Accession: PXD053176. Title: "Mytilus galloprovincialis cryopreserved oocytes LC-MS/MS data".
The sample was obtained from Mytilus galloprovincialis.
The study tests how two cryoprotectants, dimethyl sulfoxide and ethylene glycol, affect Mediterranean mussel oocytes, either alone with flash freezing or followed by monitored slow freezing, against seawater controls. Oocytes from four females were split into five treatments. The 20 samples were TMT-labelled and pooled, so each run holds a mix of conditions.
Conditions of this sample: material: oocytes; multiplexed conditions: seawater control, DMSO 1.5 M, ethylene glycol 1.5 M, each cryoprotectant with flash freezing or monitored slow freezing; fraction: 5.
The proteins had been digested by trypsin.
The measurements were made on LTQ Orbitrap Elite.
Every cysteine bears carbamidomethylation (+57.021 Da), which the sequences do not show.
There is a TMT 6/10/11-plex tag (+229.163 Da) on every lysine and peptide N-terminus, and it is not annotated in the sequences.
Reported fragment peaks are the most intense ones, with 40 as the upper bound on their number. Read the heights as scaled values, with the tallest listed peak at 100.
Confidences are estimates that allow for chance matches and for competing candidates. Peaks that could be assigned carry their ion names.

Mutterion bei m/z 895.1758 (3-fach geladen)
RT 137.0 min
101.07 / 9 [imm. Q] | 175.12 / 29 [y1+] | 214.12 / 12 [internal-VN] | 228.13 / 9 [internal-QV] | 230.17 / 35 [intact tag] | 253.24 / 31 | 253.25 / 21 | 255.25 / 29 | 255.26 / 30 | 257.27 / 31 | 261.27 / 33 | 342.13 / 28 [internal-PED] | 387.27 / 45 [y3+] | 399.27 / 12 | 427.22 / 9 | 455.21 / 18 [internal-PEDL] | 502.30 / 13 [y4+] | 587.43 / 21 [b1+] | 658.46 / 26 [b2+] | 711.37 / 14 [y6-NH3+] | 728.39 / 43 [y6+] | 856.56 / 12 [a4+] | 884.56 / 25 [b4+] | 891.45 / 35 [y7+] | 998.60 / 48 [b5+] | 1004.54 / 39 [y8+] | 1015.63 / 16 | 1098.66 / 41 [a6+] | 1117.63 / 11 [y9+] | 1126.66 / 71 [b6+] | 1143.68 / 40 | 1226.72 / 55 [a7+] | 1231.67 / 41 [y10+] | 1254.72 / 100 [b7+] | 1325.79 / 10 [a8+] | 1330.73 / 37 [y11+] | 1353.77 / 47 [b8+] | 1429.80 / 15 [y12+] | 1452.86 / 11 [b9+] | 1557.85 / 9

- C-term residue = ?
  R, arginine.

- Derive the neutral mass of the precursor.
  That works out to 2682.506 Da: (m/z − 1.00728) × 3.

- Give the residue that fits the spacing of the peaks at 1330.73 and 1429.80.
  gap=99.07; residue=valine (V); residue mass=99.07

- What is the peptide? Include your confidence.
  KAPENQQVVNILYPEDLVR
Match confidence: 99%
Other contenders: n/a

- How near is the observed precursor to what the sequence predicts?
  The mass error is -2.0 ppm, as the calculated m/z is 895.1776.

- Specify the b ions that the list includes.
  b1, b2, b4, b5, b6, b7, b8 and b9.

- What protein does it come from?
  Small ribosomal subunit protein mS23 (MGAL_10B072949, A0A8B6FKK6), residues 51 to 69; number of other genes with the same peptide: 1.